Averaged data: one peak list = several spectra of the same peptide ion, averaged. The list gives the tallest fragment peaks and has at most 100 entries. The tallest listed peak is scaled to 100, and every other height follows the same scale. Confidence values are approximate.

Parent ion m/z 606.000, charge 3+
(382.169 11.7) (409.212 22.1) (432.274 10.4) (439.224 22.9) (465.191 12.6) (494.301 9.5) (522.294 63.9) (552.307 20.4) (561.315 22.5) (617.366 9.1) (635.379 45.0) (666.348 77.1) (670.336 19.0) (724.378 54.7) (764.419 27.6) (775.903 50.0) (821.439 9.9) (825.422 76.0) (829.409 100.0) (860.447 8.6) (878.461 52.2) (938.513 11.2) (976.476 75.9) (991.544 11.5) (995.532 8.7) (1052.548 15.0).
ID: THGLLIEGGLTYEAITK
Probability: 0.99
Competing matches: n/a
Modified residues: none | Formula: C82H134N20O26 | Calculated monoisotopic mass: 1814.9778 Da | Share of listed intensity explained: 61% | Order taken from the database: T1-L4, A14-K17
Ions assigned:
825.422	y7+
522.294	b5+
724.378	y6+
878.461	b9+
775.903	b15-H2O++
635.379	b6+
764.419	b7+
561.315	y5+
409.212	b4+
1052.548	y10+
465.191	int(TYEA)
991.544	b10+
938.513	y8+
432.274	y4+
821.439	b8+
494.301	a5+
617.366	b6-H2O+
995.532	y9+
860.447	b9-H2O+

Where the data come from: Sample: Zea mays. Fragmented using CID.